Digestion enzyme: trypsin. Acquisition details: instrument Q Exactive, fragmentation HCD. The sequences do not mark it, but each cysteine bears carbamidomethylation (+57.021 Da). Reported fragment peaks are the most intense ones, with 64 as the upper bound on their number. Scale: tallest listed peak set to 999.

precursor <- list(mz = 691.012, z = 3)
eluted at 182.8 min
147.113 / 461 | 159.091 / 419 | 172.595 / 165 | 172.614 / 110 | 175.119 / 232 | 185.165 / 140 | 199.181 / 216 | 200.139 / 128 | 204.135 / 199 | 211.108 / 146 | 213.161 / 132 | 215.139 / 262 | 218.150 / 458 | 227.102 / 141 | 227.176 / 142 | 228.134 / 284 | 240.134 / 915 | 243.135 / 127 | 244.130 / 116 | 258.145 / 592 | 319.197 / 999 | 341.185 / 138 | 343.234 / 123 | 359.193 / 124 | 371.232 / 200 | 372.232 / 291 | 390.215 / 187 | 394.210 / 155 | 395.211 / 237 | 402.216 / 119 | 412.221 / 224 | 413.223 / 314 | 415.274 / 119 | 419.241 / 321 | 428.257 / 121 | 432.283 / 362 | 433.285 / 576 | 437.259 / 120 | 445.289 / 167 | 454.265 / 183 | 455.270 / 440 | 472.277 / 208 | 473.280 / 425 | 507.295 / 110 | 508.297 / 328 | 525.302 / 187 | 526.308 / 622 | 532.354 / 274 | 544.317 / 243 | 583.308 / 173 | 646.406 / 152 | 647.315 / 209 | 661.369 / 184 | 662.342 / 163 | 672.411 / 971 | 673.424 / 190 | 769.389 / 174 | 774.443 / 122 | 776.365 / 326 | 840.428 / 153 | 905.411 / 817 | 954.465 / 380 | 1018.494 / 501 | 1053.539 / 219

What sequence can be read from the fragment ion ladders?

Precursor (3+) at m/z 691.012: neutral mass 2070.014 Da.

With water plus a proton (19.018) as the starting point, the y ladder from the C-terminus reads:
y1 175.119: +156.101 = R
y3 419.241: +244.122 = possibly F + P, or L/I + M
y5 647.315: +228.074 = possibly M + P, or N + N
y6 776.365: +129.050 = E
y7 905.411: +129.046 = E
y8 1018.494: +113.083 = L/I
Gap between the last y ion and the whole peptide (MH+): 1052.53 = a gap (residues unknown)

The b ladder begins at 1.007 (a proton) and is read from the N-terminus:
b2 244.130: +243.123 = possibly D + K, or R + S
b3 341.185: +97.055 = P
b5 583.308: +242.123 = possibly E + L/I, or K + N
b6 769.389: +186.081 = W
b7 840.428: +71.039 = A
b8 954.465: +114.037 = N
b9 1053.539: +99.074 = V

Reading, N- to C-terminus: [243.123 Da]P[242.123 Da]WANVLEE[228.074 Da][244.122 Da]R (unresolved stretches are given as masses). I and L are not distinguished.

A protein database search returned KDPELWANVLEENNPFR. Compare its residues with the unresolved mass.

243.123: KD, 243.122 by calculation
242.123: EL, 242.127 by calculation
228.074: NN, 228.086 by calculation
244.122: PF, 244.121 by calculation
Total: 2070.017 Da calculated, 2070.014 Da from the precursor.

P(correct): 99%
Identified fragments:
m/z 159.09: immonium W
m/z 175.12: y1
m/z 227.10: b2-17
m/z 244.13: b2
m/z 341.19: b3
m/z 402.22: y3-17
m/z 419.24: y3
m/z 583.31: b5
m/z 647.32: y5
m/z 769.39: b6
m/z 776.37: y6
m/z 840.43: b7
m/z 905.41: y7
m/z 954.47: b8
m/z 1018.49: y8
m/z 1053.54: b9